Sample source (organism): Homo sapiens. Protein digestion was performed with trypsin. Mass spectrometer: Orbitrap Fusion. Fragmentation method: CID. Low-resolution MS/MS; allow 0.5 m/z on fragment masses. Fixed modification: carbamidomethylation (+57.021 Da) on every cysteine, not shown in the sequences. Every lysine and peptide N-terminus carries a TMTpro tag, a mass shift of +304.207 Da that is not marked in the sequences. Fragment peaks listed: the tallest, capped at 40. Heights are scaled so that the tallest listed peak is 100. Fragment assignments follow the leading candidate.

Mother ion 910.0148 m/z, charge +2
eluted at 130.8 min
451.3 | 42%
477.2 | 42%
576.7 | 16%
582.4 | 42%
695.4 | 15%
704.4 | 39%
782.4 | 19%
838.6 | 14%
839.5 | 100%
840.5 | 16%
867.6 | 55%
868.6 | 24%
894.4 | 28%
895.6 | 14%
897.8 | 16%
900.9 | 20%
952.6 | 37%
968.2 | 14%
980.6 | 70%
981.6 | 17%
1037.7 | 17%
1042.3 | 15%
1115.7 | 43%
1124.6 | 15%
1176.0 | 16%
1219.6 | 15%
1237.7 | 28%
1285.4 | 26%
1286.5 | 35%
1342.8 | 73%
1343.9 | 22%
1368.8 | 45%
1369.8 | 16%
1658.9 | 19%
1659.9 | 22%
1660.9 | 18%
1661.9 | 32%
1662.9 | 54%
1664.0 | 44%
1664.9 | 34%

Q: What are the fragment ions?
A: 451.3 is y1 | 477.2 is b2 | 582.4 is y2 | 695.4 is y3 | 704.4 is b5 | 782.4 is y4 | 839.5 is y5 | 840.5 is y5 isotope | 867.6 is b6 | 868.6 is b6 isotope | 900.9 is prec-H2O++ | 952.6 is y6 | 980.6 is b7 | 981.6 is b7 isotope | 1037.7 is b8 | 1115.7 is y7 | 1124.6 is b9 | 1219.6 is b10-H2O | 1237.7 is b10 | 1342.8 is y10 | 1343.9 is y10 isotope | 1368.8 is b11 | 1369.8 is b11 isotope

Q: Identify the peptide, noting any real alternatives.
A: GDGGIYIGSIMK
Reliability: almost certain

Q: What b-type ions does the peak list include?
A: b2, b5, b6, b7, b8, b9, b10 and b11.